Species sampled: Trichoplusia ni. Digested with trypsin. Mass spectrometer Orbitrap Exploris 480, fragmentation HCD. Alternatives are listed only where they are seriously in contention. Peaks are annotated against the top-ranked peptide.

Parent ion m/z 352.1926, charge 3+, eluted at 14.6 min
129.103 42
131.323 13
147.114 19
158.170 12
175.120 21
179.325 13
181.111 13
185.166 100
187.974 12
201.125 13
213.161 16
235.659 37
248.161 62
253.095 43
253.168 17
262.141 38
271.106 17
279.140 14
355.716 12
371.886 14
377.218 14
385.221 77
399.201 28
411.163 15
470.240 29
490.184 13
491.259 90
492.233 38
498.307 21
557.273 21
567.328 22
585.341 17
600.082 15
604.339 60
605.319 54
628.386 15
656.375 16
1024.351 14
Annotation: 385.22: b3, 129.10: y1-H2O, 262.14: y2, 470.24: y4, 399.20: y3, 567.33: b5-H2O, 498.31: b4, 557.27: y5, 147.11: y1, 253.17: b2-NH3, 585.34: b5, 656.38: b6, 411.16: int. SAHD, 628.39: a6, 279.14: y5++
Likeliest peptide: LRDLSAHDK
Conf.: secure, 99%
Modified residues: none
Theoretical neutral mass: 1053.5567 Da
Share of listed intensity explained: 36%
Bonds covered: 6 of 8
Source protein: Dynactin subunit 1 (LOC113492373, A0A7E5VBP3)
Position in protein: 378-386
Taxon: Trichoplusia ni
Order not fixed by the main ion series: L1-D3